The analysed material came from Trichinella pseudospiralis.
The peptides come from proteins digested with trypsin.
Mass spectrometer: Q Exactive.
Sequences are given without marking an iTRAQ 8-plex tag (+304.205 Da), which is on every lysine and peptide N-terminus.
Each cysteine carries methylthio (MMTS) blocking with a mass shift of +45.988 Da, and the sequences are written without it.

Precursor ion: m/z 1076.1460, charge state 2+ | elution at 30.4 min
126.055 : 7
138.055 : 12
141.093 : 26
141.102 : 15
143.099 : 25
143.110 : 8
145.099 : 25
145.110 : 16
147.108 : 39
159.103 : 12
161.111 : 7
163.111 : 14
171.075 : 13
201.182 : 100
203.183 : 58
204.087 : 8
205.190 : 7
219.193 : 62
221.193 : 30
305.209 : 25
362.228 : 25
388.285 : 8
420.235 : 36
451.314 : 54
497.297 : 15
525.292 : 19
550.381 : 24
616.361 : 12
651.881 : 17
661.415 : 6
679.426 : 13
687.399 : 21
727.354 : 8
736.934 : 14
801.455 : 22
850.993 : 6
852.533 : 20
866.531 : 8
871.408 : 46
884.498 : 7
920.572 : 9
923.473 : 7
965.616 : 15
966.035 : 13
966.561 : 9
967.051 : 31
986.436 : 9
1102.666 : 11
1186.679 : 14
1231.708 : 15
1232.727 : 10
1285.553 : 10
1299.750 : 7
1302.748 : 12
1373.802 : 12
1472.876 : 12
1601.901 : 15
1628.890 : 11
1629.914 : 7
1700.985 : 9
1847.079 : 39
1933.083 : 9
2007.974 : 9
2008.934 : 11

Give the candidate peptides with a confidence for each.
DKLHEAAVEVK [0.99]

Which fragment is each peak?
451.314 is y_1 | 420.235 is b_1 | 305.209 is tag ion | 550.381 is y_2 | 801.455 is b_9^2 | 687.399 is b_7^2 | 852.533 is b_2 | 651.881 is b_6^2 | 1601.901 is b_9 | 1231.708 is b_5 | 965.616 is b_3 | 1186.679 is y_8 | 736.934 is b_8^2 | 679.426 is y_3 | 1302.748 is b_6 | 1373.802 is b_7 | 616.361 is b_5^2 | 1472.876 is b_8 | 1102.666 is b_4 | 920.572 is y_6 | 1700.985 is b_10 | 866.531 is y_10^2 | 1299.750 is y_9 | 850.993 is b_10^2 | 661.415 is y_3-H2O

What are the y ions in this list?
y1, y2, y3, y6, y8, y9 and y10.

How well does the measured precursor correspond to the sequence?
Since the calculated m/z is 1076.1486, the error works out to -2.5 ppm.

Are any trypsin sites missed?
1; cleavage was missed after K2.